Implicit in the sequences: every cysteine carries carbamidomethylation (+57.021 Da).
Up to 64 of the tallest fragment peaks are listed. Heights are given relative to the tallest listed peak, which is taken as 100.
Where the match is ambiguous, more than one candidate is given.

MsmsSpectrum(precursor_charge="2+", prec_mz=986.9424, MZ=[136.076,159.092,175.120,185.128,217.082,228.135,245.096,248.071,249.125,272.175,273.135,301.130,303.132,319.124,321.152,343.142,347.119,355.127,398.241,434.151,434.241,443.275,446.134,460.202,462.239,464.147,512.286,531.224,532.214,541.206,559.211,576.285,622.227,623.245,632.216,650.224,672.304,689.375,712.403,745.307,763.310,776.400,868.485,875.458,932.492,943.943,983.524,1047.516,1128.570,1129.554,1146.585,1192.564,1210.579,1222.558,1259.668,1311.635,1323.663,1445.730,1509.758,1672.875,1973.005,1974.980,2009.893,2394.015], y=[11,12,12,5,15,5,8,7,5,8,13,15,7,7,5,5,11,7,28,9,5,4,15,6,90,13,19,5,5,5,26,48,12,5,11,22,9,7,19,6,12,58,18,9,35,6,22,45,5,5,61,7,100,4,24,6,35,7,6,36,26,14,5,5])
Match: DTSCWIYN[Deamidated]GVSINPM[Oxidation]AK
Certainty: 95%
Lower-ranked matches: none
Formula: C85H129N21O29S2; Calculated monoisotopic mass: 1971.8707 Da; Precursor mass error: -0.2 ppm; Cleavages seen: 11 of 16; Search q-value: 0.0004; Precursor neutral mass: 1971.870 Da
Labelled peaks: 462.239: y4, 576.285: y5, 689.375: y6, 776.400: y7, 875.458: y8, 932.492: y9, 1047.516: y10, 1210.579: y11, 1323.663: y12, 1509.758: y13, 217.082: b2, 464.147: b4, 650.224: b5, 763.310: b6, 398.241: y4-CH4SO, 512.286: y5-CH4SO, 712.403: y7-CH4SO, 868.485: y9-CH4SO, 983.524: y10-CH4SO, 1146.585: y11-CH4SO, 1192.564: y11-H2O, 1259.668: y12-CH4SO, 446.134: b4-H2O, 632.216: b5-H2O, 745.307: b6-H2O, 622.227: a5, 228.135: int. IN, 245.096: int. PM[Oxidation], 248.071: int. SC, 319.124: int. CW-CO, 347.119: int. CW, 434.151: int. SCW, 460.202: int. CWI, 136.076: Y immonium, 159.092: W immonium

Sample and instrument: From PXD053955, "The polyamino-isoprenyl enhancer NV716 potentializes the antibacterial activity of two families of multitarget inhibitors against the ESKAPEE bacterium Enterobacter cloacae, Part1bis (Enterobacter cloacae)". The sample was prepared from Enterobacter cloacae. Conditions of this sample: strain: ATCC 23355; material: cell lysate; extract: streptavidin enrichment of click-labelled proteins. The proteins underwent trypsin digestion. Run on Q Exactive Plus. Fragments with a clear isotope pattern were recalculated as singly charged ions.